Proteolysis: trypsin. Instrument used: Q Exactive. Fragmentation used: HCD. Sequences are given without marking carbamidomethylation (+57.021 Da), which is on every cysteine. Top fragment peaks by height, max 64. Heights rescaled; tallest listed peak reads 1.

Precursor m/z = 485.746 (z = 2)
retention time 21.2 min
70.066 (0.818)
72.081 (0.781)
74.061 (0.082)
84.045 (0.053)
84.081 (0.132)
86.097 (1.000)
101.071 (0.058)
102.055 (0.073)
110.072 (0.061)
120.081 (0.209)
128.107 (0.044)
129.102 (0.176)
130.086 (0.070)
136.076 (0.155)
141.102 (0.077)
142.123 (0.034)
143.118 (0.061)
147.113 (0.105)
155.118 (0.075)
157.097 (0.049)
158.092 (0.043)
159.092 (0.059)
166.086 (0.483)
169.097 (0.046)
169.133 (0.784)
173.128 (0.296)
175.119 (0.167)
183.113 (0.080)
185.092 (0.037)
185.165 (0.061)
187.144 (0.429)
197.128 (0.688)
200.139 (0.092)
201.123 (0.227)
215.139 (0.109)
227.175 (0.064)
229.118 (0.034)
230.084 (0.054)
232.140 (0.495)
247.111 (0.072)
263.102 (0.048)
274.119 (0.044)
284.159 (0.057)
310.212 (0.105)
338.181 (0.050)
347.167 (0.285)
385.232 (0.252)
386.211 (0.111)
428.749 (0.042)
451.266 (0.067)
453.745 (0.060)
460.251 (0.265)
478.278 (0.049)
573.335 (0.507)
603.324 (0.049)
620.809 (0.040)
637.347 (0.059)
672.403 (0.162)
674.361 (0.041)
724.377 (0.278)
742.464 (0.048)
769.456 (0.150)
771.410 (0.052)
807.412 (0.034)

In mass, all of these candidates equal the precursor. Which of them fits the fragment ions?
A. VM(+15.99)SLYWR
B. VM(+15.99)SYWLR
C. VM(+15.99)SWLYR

Option C.

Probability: 0.99
Annotation:
72.081  Imm-V
86.097  Imm-L/I
136.076  Imm-Y
158.092  y1-NH3
159.092  Imm-W
175.119  y1
183.113  b2-CH4SO
247.111  b2
338.181  y2
451.266  y3
453.745  prec-CH4SO²⁺
637.347  y4
724.377  y5
807.412  y6-CH4SO